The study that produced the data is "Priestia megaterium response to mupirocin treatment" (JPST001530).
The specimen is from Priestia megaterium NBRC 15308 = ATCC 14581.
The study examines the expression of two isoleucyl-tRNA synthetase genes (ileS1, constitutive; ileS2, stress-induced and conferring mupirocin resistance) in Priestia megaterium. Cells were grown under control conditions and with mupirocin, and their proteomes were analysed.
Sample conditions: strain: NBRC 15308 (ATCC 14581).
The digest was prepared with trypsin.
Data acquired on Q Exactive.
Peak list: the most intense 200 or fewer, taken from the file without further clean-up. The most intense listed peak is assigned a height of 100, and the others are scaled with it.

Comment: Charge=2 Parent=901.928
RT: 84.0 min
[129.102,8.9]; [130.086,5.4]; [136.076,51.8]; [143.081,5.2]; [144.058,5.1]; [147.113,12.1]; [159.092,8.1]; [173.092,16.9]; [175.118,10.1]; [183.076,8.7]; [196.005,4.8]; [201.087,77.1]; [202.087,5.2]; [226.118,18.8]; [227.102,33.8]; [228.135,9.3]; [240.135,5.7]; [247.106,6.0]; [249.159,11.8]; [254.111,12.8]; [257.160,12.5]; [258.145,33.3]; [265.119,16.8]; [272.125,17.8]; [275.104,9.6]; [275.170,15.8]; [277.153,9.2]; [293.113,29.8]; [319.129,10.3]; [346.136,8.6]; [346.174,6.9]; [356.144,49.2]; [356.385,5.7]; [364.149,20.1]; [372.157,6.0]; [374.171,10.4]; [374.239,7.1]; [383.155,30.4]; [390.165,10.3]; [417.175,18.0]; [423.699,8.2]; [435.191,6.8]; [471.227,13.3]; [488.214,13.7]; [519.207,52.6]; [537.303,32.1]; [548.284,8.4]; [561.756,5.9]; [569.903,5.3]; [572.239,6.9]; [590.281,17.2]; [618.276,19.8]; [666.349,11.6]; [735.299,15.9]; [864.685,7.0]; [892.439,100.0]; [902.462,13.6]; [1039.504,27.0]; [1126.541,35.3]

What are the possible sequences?
1. EAAEYLSFPEEYVQK - 0.99

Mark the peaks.
y7: 892.44
b2: 201.09
internal PEEY: 519.21
imm Y: 136.08
internal PEE: 356.14
y9: 1126.54
internal PE: 227.10
y2-NH3: 258.15
y4: 537.30
b4-H2O: 383.16
internal EY: 293.11
y8: 1039.50
internal AEY: 364.15
internal PEEYV: 618.28
b3: 272.13
a2: 173.09
internal EY-CO: 265.12
y2: 275.17
b3-H2O: 254.11
y2-H2O: 257.16
y1: 147.11
internal YL-CO: 249.16
y5: 666.35
internal FPE: 374.17
internal EY-H2O: 275.10
internal VQ: 228.14
internal YL: 277.15
y1-H2O: 129.10
b2-H2O: 183.08
y3: 374.24
y1-NH3: 130.09
internal AA: 143.08

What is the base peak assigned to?
m/z 892.439 corresponds to y7, i.e. the last 7 residues (PEEYVQK), charge 1+.

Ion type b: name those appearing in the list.
b2 and b3.

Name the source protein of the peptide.
DNA binding, excisionase family domain protein (BG04_2591, A0A0B6AU63), residues 7 to 21.